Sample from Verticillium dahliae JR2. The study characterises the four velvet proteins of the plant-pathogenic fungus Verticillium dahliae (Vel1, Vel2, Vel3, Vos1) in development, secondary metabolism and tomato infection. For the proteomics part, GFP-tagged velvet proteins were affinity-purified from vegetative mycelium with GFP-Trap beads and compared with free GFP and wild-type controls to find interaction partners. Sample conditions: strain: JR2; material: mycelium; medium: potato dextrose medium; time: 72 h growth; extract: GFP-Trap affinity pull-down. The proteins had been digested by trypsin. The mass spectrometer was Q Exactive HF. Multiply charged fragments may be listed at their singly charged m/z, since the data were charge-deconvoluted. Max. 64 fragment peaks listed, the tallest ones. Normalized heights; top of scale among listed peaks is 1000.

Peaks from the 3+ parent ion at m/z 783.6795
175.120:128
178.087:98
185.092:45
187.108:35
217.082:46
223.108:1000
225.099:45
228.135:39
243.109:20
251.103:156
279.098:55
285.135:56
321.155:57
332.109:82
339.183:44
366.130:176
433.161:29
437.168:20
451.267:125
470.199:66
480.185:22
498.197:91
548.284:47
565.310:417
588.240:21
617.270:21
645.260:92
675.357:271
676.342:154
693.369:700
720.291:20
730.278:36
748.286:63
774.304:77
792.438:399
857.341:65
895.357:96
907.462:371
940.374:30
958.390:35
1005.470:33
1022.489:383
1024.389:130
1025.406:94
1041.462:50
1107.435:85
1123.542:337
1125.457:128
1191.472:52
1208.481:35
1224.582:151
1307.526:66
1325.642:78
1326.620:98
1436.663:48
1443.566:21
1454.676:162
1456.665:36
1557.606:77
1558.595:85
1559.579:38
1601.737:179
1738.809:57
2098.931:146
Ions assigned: 175.120 is y1, 451.267 is y3, 565.310 is y4, 693.369 is y5, 792.438 is y6, 907.462 is y7, 1022.489 is y8, 1123.542 is y9, 1224.582 is y10, 1325.642 is y11, 1454.676 is y12, 1601.737 is y13, 1738.809 is y14, 2098.931 is y18, 251.103 is b2, 366.130 is b3, 437.168 is b4, 748.286 is b7, 895.357 is b8, 1024.389 is b9, 1125.457 is b10, 1557.606 is b14, 321.155 is y2-NH3, 548.284 is y4-NH3, 676.342 is y5-NH3, 1005.470 is y8-NH3, 1436.663 is y12-H2O, 1041.462 is y18-NH3^2, 730.278 is b7-H2O, 1107.435 is b10-H2O, 1208.481 is b11-H2O, 223.108 is a2, 720.291 is a7, 217.082 is int(TD), 225.099 is int(SH), 228.135 is int(VQ), 243.109 is int(QN), 279.098 is int(YD), 285.135 is int(HF), 332.109 is int(TDD)
Rank 1: SYDASSHFETTTDDVQNIYR (prob. 99%)
Mods: none; Formula: C100H145N27O39; Theoretical neutral mass: 2348.0193 Da; Matched intensity: 81%; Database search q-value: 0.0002; Precursor neutral mass: 2348.017 Da